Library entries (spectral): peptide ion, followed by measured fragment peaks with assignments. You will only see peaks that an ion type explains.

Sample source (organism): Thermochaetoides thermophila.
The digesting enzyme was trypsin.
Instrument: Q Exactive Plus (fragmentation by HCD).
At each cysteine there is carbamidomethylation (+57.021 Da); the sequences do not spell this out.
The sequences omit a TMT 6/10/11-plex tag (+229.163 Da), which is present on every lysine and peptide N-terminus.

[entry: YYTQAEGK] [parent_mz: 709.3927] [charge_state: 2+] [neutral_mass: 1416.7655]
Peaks
230.170 / 100 [cleaved tag]
365.238 / 11 [a1]
376.275 / 46 [y1]
393.231 / 23 [b1]
433.296 / 27 [y2]
556.296 / 16 [b2]
562.337 / 11 [y3]
633.375 / 15 [y4]
700.387 / 19 [precursor-18^2+]
700.881 / 46 [precursor-17^2+]
761.431 / 11 [y5]
785.402 / 8 [b4]
856.440 / 8 [b5]
862.480 / 19 [y6]
985.477 / 11 [b6]
1025.547 / 13 [y7]
1042.512 / 35 [b7]
Reliability: very likely, 90%

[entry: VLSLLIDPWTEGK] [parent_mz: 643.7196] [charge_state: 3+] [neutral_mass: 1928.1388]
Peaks
159.091 / 18 [imm(W)]
185.092 / 5 [DP-28 internal]
213.086 / 5 [DP internal]
229.118 / 7 [ID internal]
230.170 / 13 [cleaved tag]
256.144 / 26 [PW-28 internal]
284.138 / 21 [PW internal]
301.242 / 4 [a1]
329.238 / 13 [b1]
342.201 / 4 [LID internal]
367.175 / 6 [PWT-18 internal]
376.275 / 19 [y1]
385.185 / 5 [PWT internal]
399.164 / 3 [DPW internal]
433.296 / 72 [y2]
442.322 / 10 [b2]
464.757 / 11 [y6-18^2+]
473.762 / 15 [y6^2+]
511.343 / 5 [b3-18]
529.353 / 26 [b3]
544.329 / 6 [y3-18]
562.338 / 55 [y3]
624.426 / 12 [b4-18]
645.375 / 5 [y4-18]
663.386 / 100 [y4]
727.526 / 7 [a5]
755.521 / 97 [b5]
849.465 / 21 [y5]
868.605 / 26 [b6]
928.507 / 5 [y6-18]
946.516 / 31 [y6]
965.619 / 3 [b7-18]
983.632 / 99 [b7]
1061.548 / 6 [y7]
1080.688 / 3 [b8]
Reliability: near certain, 99%

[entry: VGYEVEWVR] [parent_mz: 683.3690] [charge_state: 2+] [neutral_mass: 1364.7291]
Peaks
158.092 / 6 [y1-17]
159.091 / 37 [imm(W)]
175.119 / 56 [y1]
230.170 / 68 [cleaved tag]
257.160 / 11 [y2-17]
274.187 / 5 [y2]
301.243 / 24 [a1]
329.238 / 25 [b1]
386.259 / 9 [b2]
443.239 / 7 [y3-17]
460.266 / 36 [y3]
521.326 / 5 [a3]
549.323 / 8 [b3]
650.369 / 7 [a4]
674.365 / 6 [precursor-18^2+]
678.365 / 44 [b4]
688.377 / 22 [y5]
777.434 / 30 [b5]
817.419 / 7 [y6]
878.482 / 13 [a6]
906.476 / 100 [b6]
1037.504 / 66 [y8]
1064.560 / 9 [a7]
1092.554 / 27 [b7]
Reliability: near certain, 99%

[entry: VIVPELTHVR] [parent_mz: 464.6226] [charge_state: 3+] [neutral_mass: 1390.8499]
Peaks
110.071 / 8 [imm(H)]
169.133 / 2 [VP-28 internal]
175.119 / 13 [y1]
197.128 / 6 [VP internal]
199.107 / 10 [PE-28 internal]
206.126 / 6 [y3^2+]
209.139 / 2 [HV-28 internal]
227.102 / 13 [PE internal]
230.170 / 10 [cleaved tag]
237.134 / 2 [HV internal]
239.113 / 5 [TH internal]
256.650 / 5 [y4^2+]
274.187 / 9 [y2]
301.243 / 7 [a1]
313.192 / 3 [y5^2+]
329.238 / 39 [b1]
338.181 / 2 [THV internal]
340.186 / 2 [PEL internal]
352.197 / 2 [LTH internal]
394.218 / 4 [y3-17]
411.245 / 19 [y3]
414.327 / 8 [a2]
426.239 / 11 [y7^2+]
442.322 / 100 [b2]
495.265 / 3 [y4-17]
512.293 / 45 [y4]
513.395 / 8 [a3]
541.390 / 92 [b3]
578.292 / 2 [PELTH internal]
607.368 / 3 [y5-18]
608.352 / 3 [y5-17]
625.377 / 43 [y5]
677.359 / 2 [PELTHV internal]
736.409 / 9 [y6-18]
739.491 / 5 [a5]
754.419 / 32 [y6]
767.485 / 28 [b5]
833.462 / 4 [y7-18]
834.452 / 5 [y7-17]
851.472 / 42 [y7]
880.571 / 3 [b6]
Reliability: near certain, 99%

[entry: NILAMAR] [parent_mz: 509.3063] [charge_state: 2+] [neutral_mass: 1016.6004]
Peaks
104.053 / 15 [imm(M)]
112.087 / 9 [imm(R-17)]
158.092 / 19 [y1-17]
175.119 / 79 [y1]
229.129 / 22 [y2-17]
230.170 / 39 [cleaved tag]
246.155 / 4 [y2]
344.212 / 27 [b1]
360.169 / 11 [y3-17]
377.195 / 5 [y3]
429.302 / 12 [a2]
431.206 / 5 [y4-17]
448.232 / 10 [y4]
457.296 / 37 [b2]
500.301 / 8 [precursor-18^2+]
500.795 / 18 [precursor-17^2+]
561.317 / 20 [y5]
570.380 / 44 [b3]
641.417 / 100 [b4]
674.400 / 23 [y6]
744.463 / 5 [a5]
772.458 / 50 [b5]
815.500 / 4 [a6]
843.499 / 20 [b6]
Reliability: near certain, 99%